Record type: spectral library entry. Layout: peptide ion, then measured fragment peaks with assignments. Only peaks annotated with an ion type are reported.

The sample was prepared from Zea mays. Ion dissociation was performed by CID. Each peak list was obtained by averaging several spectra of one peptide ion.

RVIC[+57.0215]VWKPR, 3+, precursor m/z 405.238
(256.172; 105) b_2; (272.168; 239) y_2; (341.261; 214) a_3; (369.254; 437) b_3; (400.259; 331) y_3; (501.289; 218) a_4; (529.282; 514) b_4; (569.306; 51) y_4-NH3; (586.336; 999) y_4; (600.356; 603) a_5
(628.351; 287) b_5; (685.404; 241) y_5; (786.432; 107) a_6; (814.423; 112) b_6; (845.434; 116) y_6
Assignment confidence: very high, 99%

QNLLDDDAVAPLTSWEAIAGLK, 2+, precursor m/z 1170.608
(356.187; 264) b_3; (456.240; 166) int. NLLD; (469.268; 170) b_4; (567.268; 106) b_5-NH3; (572.372; 107) y_6; (584.299; 154) b_5; (699.320; 150) b_6; (701.412; 178) y_7; (714.327; 128) int. PLTSWE; (797.320; 444) b_7-NH3
(814.340; 287) b_7; (867.372; 248) b_8-H2O; (868.352; 571) b_8-NH3; (885.378; 411) b_8; (887.483; 115) y_8; (927.455; 171) y_18-H2O^2+; (966.433; 157) b_9-H2O; (967.429; 532) b_9-NH3; (974.517; 154) y_9; (984.447; 999) b_9
(1038.466; 325) b_10-NH3; (1039.454; 93) b_10-NH3 13C; (1055.483; 778) b_10; (1075.561; 182) y_10; (1162.088; 628) prec-NH3^2+; (1265.634; 85) b_12; (1285.697; 690) y_12; (1356.736; 355) y_13
Assignment confidence: very high, 99%

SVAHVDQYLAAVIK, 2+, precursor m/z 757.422
(260.191; 358) y_2; (359.257; 238) y_3; (367.204; 298) a_4; (395.198; 892) b_4; (423.190; 119) int. AHVD; (430.292; 269) y_4; (450.709; 113) b_8^2+; (466.269; 218) a_5; (494.265; 592) b_5; (495.276; 120) b_5 13C
(501.332; 142) y_5; (507.251; 322) b_9^2+; (542.765; 460) b_10^2+; (578.284; 237) b_11^2+; (578.784; 255) b_11^2+ 13C; (609.293; 193) b_6; (614.416; 270) y_6; (627.819; 156) b_12^2+; (628.845; 999) y_11^2+; (664.362; 654) y_12^2+
(664.865; 738) y_12^2+ 13C; (737.344; 282) b_7; (748.406; 211) prec-H2O^2+; (777.475; 356) y_7; (872.420; 124) a_8; (900.409; 683) b_8; (905.539; 250) y_8; (1013.490; 413) b_9; (1020.559; 760) y_9; (1084.531; 445) b_10
(1119.626; 500) y_10; (1155.573; 814) b_11; (1254.636; 242) b_12; (1255.634; 309) b_12 13C
Assignment confidence: very high, 99%